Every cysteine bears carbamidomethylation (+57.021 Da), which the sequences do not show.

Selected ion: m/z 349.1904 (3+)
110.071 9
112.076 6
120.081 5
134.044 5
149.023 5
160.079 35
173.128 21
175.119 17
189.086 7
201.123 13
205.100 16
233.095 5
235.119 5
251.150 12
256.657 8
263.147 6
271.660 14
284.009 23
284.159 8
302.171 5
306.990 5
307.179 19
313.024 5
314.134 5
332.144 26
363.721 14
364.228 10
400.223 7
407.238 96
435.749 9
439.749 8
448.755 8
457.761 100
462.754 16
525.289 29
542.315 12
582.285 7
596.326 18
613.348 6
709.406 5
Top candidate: MTSLAPNRR (0.99)
Modified residues: none
Molecular formula: C42H76N16O13S
Calculated mass: 1044.5498 Da
Protein match: Ephexin-1 (NGEF, Q8N5V2)
Precursor neutral mass: 1044.549 Da
Annotated peaks: {"173.128": "int(SL-28)", "175.119": "y1", "189.086": "int(TS)", "201.123": "int(SL)", "205.100": "a2", "233.095": "b2", "263.147": "y4-17^2", "271.660": "y4^2", "284.159": "int(TSL-18)", "302.171": "int(TSL)", "307.179": "y5^2", "363.721": "y6^2", "407.238": "y7^2", "448.755": "y8-18^2", "457.761": "y8^2", "525.289": "y4-17", "542.315": "y4", "596.326": "y5-17", "613.348": "y5", "709.406": "y6-17"}

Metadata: Taxonomy: Homo sapiens. The data were collected using HCD fragmentation.